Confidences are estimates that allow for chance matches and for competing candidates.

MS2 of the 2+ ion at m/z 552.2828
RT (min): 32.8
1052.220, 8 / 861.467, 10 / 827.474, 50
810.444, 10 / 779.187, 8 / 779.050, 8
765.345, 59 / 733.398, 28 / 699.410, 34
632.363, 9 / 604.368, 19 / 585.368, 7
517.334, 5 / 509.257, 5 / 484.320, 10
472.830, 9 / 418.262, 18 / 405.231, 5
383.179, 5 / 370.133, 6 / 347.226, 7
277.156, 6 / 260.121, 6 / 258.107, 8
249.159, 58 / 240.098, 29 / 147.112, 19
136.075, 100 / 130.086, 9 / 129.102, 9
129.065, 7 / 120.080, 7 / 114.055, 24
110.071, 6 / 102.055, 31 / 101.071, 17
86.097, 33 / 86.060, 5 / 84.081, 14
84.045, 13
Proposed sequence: [Acetyl]-AEQESVATVK
Confidence: near certain
Molecular formula: C46H78N12O19; Calculated mass: 1102.5506 Da; Intensity explained: 32%; Bonds covered: 8 of 9; Order not fixed by the main ion series: T8-V9
Ions assigned: 84.045 (E-H2O immonium), 84.081 (K-NH3 immonium), 86.060 (a1), 101.071 (Q immonium), 102.055 (E immonium), 114.055 (b1), 129.102 (y1-H2O), 130.086 (y1-NH3), 147.112 (y1), 347.226 (y3), 418.262 (y4), 517.334 (y5), 604.368 (y6), 733.398 (y7), 861.467 (y8)

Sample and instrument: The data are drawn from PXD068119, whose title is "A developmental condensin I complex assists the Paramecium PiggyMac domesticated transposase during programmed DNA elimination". Organism: Paramecium tetraurelia. Enzyme used for proteolysis: trypsin. The data come from timsTOF Pro 2.